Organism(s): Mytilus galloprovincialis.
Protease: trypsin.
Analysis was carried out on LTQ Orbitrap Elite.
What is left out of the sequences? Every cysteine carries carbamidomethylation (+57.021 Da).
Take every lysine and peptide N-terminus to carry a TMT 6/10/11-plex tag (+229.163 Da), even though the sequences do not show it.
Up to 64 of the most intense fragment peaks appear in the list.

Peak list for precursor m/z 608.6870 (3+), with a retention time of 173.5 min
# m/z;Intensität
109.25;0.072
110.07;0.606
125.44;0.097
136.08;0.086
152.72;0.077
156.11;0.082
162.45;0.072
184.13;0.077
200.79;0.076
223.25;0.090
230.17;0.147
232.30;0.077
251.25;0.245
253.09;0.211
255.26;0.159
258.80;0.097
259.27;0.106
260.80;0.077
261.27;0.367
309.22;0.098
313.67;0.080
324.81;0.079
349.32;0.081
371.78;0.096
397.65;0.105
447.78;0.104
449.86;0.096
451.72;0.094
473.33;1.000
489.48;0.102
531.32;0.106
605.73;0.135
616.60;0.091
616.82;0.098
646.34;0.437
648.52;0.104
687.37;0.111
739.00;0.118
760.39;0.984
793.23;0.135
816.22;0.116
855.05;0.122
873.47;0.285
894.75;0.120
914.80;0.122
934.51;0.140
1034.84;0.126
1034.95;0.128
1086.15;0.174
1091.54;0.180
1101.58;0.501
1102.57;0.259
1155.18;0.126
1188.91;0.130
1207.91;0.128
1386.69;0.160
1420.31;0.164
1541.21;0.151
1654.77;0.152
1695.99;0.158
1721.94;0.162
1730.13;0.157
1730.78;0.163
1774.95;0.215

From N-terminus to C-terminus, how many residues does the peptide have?
The peptide is 12 residues long.

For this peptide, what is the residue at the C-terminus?
Lysine, K.

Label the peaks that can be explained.
immonium H at 110.07, cleaved tag at 230.17, y2 at 473.33, b3 at 531.32, b4 at 646.34, b5 at 760.39, b6 at 873.47, b8 at 1101.58

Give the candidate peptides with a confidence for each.
- GMLDNIIDHLPK [0.99]

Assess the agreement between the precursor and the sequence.
The theoretical m/z is 608.6866, which gives an error of +0.6 ppm.

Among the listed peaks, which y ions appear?
y2.

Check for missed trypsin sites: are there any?
Missed cleavages: none.